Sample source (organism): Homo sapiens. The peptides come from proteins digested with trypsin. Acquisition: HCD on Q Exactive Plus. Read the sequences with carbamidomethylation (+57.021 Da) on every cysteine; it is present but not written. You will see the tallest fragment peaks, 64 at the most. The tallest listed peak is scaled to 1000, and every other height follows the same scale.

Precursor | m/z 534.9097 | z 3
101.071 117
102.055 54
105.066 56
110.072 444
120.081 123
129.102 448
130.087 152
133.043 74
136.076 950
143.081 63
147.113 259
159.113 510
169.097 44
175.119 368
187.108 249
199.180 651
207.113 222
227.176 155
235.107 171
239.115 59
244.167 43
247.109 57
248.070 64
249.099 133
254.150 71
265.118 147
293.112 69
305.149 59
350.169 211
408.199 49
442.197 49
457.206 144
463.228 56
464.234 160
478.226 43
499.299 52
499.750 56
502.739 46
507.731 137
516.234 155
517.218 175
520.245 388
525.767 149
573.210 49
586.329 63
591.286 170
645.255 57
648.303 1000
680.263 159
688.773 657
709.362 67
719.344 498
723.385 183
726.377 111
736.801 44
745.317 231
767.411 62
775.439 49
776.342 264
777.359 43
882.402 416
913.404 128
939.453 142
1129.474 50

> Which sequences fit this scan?
LLSCDTHQQQGCR (confident)

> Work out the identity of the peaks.
immonium Q: 101.071
immonium H: 110.072
immonium C(cam): 133.043
y(1)+: 175.119
a(2)+: 199.180
b(2)+: 227.176
y(7)++: 457.206
b(8)++: 478.226
y(8)++: 507.731
y(10)++: 645.255
y(11)-NH3++: 680.263
y(11)++: 688.773
y(12)-NH3++: 736.801
y(12)++: 745.317
y(6)+: 776.342
y(7)+: 913.404
y(9)+: 1129.474

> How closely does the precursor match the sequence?
Calculation gives m/z 534.9086, hence an error of +2.1 ppm.